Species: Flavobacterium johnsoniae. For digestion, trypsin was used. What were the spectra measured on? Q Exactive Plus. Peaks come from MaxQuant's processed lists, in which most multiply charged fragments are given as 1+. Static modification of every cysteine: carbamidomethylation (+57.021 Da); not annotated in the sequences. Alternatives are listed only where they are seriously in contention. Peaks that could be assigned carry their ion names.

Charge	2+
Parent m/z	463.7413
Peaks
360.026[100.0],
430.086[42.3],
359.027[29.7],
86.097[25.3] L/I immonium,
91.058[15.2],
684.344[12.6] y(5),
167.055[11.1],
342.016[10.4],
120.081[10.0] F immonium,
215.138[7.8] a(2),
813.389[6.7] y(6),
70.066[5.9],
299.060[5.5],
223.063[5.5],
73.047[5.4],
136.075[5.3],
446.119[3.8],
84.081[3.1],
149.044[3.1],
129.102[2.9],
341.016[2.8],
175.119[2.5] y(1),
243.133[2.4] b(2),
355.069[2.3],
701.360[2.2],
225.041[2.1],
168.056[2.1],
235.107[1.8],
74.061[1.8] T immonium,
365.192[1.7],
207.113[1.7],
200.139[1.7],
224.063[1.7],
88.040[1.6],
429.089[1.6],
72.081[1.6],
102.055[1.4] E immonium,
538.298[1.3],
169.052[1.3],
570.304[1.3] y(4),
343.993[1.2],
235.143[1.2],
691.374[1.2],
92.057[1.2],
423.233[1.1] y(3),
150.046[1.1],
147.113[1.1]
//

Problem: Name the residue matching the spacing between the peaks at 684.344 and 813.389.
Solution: Delta = 129.045; match: glutamate (E) (residue mass 129.043).

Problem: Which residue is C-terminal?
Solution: R (arginine).

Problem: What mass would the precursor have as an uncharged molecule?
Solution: 925.468 Da. Working: subtract the proton mass 1.00728 from the m/z, then multiply by 2.

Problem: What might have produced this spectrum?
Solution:
1) IENFTFR, 99%

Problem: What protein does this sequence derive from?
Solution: AsmA-like C-terminal region (SAMN05444388_101196, A0A1M5G061), residues 159 to 165 (other genes whose proteins hold it: 1).

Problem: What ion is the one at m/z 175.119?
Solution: That's y(1) at m/z 175.119, in other words the last residue (R), charge 1+.

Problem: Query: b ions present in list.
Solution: b2.